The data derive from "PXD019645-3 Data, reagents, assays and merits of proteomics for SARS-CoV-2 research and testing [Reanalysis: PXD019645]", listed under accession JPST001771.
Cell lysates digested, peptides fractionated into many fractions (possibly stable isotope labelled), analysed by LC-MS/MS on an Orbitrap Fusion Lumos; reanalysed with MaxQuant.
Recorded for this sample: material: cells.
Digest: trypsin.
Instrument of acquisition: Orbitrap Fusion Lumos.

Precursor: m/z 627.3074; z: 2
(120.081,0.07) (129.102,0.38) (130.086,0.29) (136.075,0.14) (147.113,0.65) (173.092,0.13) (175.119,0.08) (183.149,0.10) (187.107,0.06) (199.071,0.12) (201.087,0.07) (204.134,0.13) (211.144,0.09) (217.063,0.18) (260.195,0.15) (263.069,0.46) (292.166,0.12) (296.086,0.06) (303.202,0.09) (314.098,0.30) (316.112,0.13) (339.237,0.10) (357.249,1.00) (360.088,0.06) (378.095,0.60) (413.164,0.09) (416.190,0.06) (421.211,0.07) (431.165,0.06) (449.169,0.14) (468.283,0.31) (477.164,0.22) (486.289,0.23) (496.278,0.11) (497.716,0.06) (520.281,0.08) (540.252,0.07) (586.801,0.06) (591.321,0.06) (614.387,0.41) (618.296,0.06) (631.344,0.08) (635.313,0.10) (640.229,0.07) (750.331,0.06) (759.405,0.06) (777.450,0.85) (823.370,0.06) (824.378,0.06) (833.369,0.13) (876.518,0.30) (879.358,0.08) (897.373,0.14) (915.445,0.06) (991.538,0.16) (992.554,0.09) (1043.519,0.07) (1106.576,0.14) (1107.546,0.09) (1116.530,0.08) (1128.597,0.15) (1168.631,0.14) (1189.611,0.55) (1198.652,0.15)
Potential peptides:
1. M[+15.9949]DDVYKEPLK (confidence 99%)
Monoisotopic mass: 1252.6009 Da; Explained intensity: 71%; Measured neutral mass: 1252.600 Da; Order not fixed by the main ion series: none
Ions assigned: 357.249 is y3; 777.450 is y6; 147.113 is y1; 378.095 is b3; 263.069 is b2; 614.387 is y5; 129.102 is y1-H2O; 468.283 is y4-H2O; 876.518 is y7; 314.098 is b3-CH4SO; 130.086 is y1-NH3; 486.289 is y4; 477.164 is b4; 991.538 is y8; 260.195 is y2; 897.373 is b7; 449.169 is a4; 1106.576 is y9; 136.075 is Y immonium; 833.369 is b7-CH4SO; 292.166 is int. YK; 199.071 is b2-CH4SO; 496.278 is y8(2+); 183.149 is int. PL-CO; 339.237 is y3-H2O; 211.144 is int. PL; 413.164 is b4-CH4SO; 879.358 is b7-H2O; 640.229 is b5; 360.088 is b3-H2O; 497.716 is b8(2+); 618.296 is parent-H2O(2+)